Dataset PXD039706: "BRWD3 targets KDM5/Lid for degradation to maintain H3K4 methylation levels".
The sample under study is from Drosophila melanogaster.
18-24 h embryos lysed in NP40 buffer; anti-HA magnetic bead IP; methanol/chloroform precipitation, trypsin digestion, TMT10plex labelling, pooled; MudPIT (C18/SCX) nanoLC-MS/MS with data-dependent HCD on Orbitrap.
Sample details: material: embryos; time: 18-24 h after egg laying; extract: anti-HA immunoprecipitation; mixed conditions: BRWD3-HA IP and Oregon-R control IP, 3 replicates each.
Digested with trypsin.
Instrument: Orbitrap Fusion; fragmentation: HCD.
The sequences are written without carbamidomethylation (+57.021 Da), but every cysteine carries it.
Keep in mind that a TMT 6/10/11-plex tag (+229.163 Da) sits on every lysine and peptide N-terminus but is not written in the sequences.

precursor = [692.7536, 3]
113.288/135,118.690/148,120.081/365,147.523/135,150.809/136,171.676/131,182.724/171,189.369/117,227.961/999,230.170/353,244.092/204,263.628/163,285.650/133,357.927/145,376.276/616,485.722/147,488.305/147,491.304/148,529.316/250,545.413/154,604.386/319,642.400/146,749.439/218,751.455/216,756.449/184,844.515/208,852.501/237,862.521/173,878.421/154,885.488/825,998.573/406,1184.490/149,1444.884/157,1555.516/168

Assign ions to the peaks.
m/z 120.081: immonium F
m/z 230.170: whole tag
m/z 244.092: internal NE
m/z 376.276: y(1)
m/z 491.304: y(2)
m/z 529.316: b(3)
m/z 604.386: y(3)
m/z 642.400: b(4)
m/z 751.455: y(4)
m/z 756.449: b(5)
m/z 852.501: y(5)
m/z 885.488: b(6)
m/z 998.573: b(7)

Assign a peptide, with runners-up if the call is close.
VAELNELIITFLDK
Estimated probability: 90%